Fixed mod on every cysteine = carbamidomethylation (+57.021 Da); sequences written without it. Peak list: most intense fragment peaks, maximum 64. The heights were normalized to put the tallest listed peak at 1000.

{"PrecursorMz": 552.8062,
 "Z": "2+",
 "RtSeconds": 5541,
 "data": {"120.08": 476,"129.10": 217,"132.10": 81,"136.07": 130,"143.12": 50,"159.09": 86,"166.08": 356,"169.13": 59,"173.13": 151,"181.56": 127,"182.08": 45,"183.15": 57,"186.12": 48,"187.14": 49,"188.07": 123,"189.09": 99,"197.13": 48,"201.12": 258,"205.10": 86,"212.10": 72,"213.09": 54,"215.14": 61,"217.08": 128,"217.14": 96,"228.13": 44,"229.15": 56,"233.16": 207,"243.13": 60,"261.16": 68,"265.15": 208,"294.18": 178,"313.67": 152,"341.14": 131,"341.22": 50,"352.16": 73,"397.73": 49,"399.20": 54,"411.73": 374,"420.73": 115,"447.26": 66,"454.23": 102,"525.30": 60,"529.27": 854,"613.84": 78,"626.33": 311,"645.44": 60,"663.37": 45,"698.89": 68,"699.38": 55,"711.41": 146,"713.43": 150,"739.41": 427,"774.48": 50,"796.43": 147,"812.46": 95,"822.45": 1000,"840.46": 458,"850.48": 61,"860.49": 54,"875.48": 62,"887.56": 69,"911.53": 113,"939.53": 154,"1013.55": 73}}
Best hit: RGISDPLTVF
Confidence: high, 98%
Modified residues: none; Monoisotopic mass: 1103.5975 Da; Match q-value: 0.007; From protein: Alkyldihydroxyacetonephosphate synthase, peroxisomal (AGPS, O00116); Observed mass: 1103.598 Da
Explained peaks:
- immonium F, 120.08
- y1, 166.08
- int. IS-CO, 173.13
- int. LT-CO, 187.14
- int. LT-H2O, 197.13
- int. IS, 201.12
- int. DP, 213.09
- int. LT, 215.14
- y2, 265.15
- b6++, 313.67
- b8-H2O++, 411.73
- b8++, 420.73
- b5, 529.27
- b6, 626.33
- a7, 711.41
- b7, 739.41
- a8, 812.46
- b8-H2O, 822.45
- b8, 840.46
- a9, 911.53
- b9, 939.53

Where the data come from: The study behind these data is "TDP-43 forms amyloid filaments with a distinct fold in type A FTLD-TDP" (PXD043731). Sample from Homo sapiens. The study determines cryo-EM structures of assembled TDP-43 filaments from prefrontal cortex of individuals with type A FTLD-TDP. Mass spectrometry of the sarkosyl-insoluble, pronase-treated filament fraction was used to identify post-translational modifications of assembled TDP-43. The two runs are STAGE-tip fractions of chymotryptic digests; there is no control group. The peptides result from digestion with chymotrypsin. Instrument: Orbitrap Eclipse (fragmentation by HCD).